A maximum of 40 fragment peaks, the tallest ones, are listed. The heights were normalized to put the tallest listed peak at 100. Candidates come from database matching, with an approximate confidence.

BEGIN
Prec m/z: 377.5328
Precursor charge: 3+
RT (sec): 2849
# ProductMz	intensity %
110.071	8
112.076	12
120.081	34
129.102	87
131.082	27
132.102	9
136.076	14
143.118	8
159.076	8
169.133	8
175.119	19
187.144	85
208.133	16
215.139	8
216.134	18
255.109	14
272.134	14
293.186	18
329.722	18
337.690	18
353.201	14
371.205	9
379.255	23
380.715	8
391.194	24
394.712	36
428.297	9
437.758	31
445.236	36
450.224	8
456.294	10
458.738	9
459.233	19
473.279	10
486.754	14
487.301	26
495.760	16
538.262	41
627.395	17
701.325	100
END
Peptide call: TISKYFSER
Match confidence: 0.99
Alternative assignments: none close
Chemical formula: C51H79N13O16
Precursor mass error: -0.2 ppm
Share of listed intensity explained: 36%
Cleavages seen: 5 of 8
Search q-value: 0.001
Protein: Proteasome activator complex subunit 2 (PSME2, Q9UL46)
Order not fixed by the main ion series: T1-I2, S3-K4, S7-E8
Peak assignments: 175.119 y1 +R, 391.194 y3 +SE, 538.262 y4 +F, 701.325 y5 +Y, 215.139 b2 +TI, 187.144 a2, 120.081 immonium F, 136.076 immonium Y

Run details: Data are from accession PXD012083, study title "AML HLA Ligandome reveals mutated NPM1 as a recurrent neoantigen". Source organism: Homo sapiens. Conditions of this sample: clinical group: acute myeloid leukemia; extract: HLA-bound peptides (immunoprecipitation). No protease was used to prepare these peptides. Fragmentation technique: HCD.